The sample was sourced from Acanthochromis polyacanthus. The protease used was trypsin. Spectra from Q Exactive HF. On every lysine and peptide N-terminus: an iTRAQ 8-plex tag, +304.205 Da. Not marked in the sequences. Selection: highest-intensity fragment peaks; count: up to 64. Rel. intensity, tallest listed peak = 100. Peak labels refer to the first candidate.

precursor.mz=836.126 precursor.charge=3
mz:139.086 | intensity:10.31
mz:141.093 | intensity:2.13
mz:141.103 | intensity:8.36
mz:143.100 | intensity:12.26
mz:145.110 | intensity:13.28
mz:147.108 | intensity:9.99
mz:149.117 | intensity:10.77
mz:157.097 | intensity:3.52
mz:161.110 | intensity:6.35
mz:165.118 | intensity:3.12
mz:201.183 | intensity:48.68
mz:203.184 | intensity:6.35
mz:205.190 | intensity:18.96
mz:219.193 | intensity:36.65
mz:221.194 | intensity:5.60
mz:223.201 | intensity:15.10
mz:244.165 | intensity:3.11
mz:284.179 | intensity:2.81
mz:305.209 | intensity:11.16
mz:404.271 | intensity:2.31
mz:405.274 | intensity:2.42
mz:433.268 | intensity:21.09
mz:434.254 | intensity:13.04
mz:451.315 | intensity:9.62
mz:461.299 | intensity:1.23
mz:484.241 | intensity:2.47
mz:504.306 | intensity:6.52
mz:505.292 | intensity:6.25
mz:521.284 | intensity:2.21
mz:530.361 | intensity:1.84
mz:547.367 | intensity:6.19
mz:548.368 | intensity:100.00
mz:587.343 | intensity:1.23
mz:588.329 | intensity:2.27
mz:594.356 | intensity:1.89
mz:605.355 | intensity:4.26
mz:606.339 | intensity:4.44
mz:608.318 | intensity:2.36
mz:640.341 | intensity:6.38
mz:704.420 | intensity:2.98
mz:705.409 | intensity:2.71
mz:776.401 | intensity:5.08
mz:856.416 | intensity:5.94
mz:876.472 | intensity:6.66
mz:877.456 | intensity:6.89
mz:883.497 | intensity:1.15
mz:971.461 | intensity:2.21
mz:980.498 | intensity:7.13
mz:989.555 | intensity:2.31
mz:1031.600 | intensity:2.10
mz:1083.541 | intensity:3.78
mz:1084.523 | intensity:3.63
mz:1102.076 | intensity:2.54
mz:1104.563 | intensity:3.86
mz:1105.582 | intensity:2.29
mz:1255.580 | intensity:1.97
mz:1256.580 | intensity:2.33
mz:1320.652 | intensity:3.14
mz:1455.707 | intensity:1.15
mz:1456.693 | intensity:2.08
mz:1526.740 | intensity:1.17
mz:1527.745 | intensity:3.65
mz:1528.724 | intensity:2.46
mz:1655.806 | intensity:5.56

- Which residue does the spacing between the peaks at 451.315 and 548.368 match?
  That is a gap of 97.053, so it matches proline (P) (residue mass 97.053).

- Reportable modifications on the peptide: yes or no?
  No, nothing to report.

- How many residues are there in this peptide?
  Its length is 18 residues.

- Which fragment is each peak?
  548.368 y2 | 433.268 b1 | 305.209 intact tag | 451.315 y1 | 876.472 b6 | 504.306 b2 | 605.355 b3 | 704.420 b4 | 484.241 int. PGLTD | 405.274 a1 | 989.555 b7 | 588.329 b3-NH3 | 1031.600 y7 | 594.356 y8^2+ | 530.361 y2-H2O | 587.343 b3-H2O

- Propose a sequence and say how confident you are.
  {"QATVGDINTDRPGLTDPK": "near certain"}

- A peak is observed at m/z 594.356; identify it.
  m/z 594.356: y8^2+, the last 8 residues (RPGLTDPK), charge 2+.

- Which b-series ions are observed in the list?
  b1, b2, b3, b4, b6 and b7.

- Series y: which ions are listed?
  y1, y2, y7 and y8.

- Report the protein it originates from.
  Acyl-CoA binding domain containing 7 (A0A3Q1FUJ5), residues 35 to 52.